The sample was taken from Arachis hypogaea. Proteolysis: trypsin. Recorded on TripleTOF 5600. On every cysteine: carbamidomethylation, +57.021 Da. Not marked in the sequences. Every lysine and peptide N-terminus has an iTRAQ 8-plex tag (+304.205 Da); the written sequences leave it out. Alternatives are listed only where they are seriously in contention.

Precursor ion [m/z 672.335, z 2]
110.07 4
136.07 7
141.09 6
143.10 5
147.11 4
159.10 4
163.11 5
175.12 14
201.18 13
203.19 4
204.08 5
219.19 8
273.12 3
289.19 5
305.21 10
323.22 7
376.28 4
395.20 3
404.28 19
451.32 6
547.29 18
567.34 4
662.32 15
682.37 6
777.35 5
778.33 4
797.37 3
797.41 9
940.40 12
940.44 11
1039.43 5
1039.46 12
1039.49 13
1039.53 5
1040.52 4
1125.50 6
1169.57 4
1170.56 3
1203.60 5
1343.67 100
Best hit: VYDDGTVDR [very strong]
PTMs: only the fixed ones; Chemical formula: C50[13C]7H90N15[15N]O21; Share of listed intensity explained: 56%; Bond coverage: 5 of 8
Peak assignments: precursor+ = 1343.67 | b1+ = 404.28 | y5+ = 547.29 | y6+ = 662.32 | y1+ = 175.12 | y8+ = 940.40 | b4+ = 797.41 | b3+ = 682.37 | y7+ = 777.35 | b8+ = 1169.57 | b2+ = 567.34 | a1+ = 376.28 | y2-NH3+ = 273.12